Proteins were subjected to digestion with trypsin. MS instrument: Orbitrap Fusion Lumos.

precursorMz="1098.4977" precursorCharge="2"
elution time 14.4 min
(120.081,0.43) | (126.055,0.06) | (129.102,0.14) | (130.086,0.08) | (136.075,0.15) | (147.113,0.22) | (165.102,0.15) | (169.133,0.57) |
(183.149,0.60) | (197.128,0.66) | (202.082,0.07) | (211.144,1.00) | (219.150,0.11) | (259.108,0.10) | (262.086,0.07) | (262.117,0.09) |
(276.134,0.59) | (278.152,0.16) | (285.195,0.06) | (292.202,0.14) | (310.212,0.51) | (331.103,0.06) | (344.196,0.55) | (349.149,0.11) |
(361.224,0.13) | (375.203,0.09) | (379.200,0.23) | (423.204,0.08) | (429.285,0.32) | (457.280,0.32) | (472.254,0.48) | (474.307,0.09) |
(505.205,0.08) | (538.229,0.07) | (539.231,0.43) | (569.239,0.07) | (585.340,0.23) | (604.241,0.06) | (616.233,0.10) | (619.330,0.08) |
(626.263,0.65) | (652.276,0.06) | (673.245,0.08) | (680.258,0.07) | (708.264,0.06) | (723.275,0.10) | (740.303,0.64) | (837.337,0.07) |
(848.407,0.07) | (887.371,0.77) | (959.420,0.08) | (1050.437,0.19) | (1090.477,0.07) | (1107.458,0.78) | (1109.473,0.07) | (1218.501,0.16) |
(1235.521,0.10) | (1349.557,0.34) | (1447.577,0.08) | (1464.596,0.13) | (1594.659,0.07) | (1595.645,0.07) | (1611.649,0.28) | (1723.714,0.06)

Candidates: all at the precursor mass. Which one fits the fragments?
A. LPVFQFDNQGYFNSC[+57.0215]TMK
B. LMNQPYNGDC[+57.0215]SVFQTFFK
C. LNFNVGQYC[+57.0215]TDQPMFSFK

A = LPVFQFDNQGYFNSC[+57.0215]TMK.

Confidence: very strong, 99%
Assigned peaks: 211.144 [b2], 1107.458 [y9], 887.371 [y7], 197.128 [internal PV], 626.263 [y5], 740.303 [y6], 183.149 [a2], 276.134 [internal FQ], 169.133 [internal PV-CO], 344.196 [internal PVF], 310.212 [b3], 472.254 [internal PVFQ], 120.081 [Imm-F], 539.231 [y4], 1349.557 [y11], 457.280 [b4], 429.285 [a4], 1611.649 [y13], 379.200 [y3], 585.340 [b5], 147.113 [y1], 1050.437 [y8], 278.152 [y2], 136.075 [Imm-Y], 129.102 [y1-H2O], 292.202 [b3-H2O], 1464.596 [y12], 349.149 [internal QGY], 723.275 [y6-NH3], 1235.521 [y10], 375.203 [internal VFQ], 262.117 [internal FN], 423.204 [internal FQF], 130.086 [y1-NH3], 505.205 [internal QFDN], 538.229 [internal FQFD], 202.082 [internal NS], 262.086 [internal C[+57.0215]T]